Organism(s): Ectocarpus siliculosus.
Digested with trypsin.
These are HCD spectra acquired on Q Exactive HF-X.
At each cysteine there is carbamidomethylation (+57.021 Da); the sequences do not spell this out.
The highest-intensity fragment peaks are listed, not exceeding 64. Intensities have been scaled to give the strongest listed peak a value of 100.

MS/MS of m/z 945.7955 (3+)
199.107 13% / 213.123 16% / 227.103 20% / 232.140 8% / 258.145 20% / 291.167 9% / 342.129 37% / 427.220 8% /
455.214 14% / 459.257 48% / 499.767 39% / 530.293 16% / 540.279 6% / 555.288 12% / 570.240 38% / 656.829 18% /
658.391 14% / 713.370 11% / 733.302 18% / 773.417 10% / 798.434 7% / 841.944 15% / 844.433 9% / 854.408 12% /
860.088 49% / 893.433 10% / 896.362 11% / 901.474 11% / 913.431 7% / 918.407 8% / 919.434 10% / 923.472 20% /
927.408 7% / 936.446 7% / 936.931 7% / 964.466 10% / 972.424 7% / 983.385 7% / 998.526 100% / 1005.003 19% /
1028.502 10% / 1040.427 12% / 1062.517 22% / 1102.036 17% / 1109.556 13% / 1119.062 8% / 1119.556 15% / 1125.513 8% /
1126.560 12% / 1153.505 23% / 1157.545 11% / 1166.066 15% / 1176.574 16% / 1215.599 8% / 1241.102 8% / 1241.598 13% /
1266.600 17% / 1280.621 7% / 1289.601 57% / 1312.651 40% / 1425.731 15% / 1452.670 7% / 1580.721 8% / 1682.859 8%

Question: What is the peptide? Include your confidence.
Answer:
1. SAVPEDLDYYSGLIGEQPGADKAPASGK (0.99)

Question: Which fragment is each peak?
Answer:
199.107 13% [internal-PE-CO] / 213.123 16% [unassigned] / 227.103 20% [internal-PE] / 232.140 8% [unassigned] / 258.145 20% [b3] / 291.167 9% [y3] / 342.129 37% [internal-PED] / 427.220 8% [unassigned] /
455.214 14% [internal-PEDL] / 459.257 48% [y5] / 499.767 39% [y11++] / 530.293 16% [y6] / 540.279 6% [internal-PGADKA] / 555.288 12% [y12-NH3++] / 570.240 38% [internal-PEDLD] / 656.829 18% [y14++] /
658.391 14% [y7] / 713.370 11% [y15++] / 733.302 18% [internal-PEDLDY] / 773.417 10% [y8] / 798.434 7% [unassigned] / 841.944 15% [y18++] / 844.433 9% [unassigned] / 854.408 12% [unassigned] /
860.088 49% [y25+++] / 893.433 10% [unassigned] / 896.362 11% [unassigned] / 901.474 11% [y10] / 913.431 7% [unassigned] / 918.407 8% [unassigned] / 919.434 10% [unassigned] / 923.472 20% [y19++] /
927.408 7% [unassigned] / 936.446 7% [unassigned] / 936.931 7% [unassigned] / 964.466 10% [unassigned] / 972.424 7% [b9-H2O] / 983.385 7% [unassigned] / 998.526 100% [y11] / 1005.003 19% [y20++] /
1028.502 10% [unassigned] / 1040.427 12% [unassigned] / 1062.517 22% [y21++] / 1102.036 17% [unassigned] / 1109.556 13% [y12-NH3] / 1119.062 8% [y22++] / 1119.556 15% [y22++ iso1] / 1125.513 8% [a10] /
1126.560 12% [unassigned] / 1153.505 23% [b10] / 1157.545 11% [unassigned] / 1166.066 15% [unassigned] / 1176.574 16% [y23++] / 1215.599 8% [unassigned] / 1241.102 8% [y24++] / 1241.598 13% [y24++ iso1] /
1266.600 17% [unassigned] / 1280.621 7% [y25-H2O++] / 1289.601 57% [unassigned] / 1312.651 40% [y14] / 1425.731 15% [y15] / 1452.670 7% [unassigned] / 1580.721 8% [unassigned] / 1682.859 8% [y18]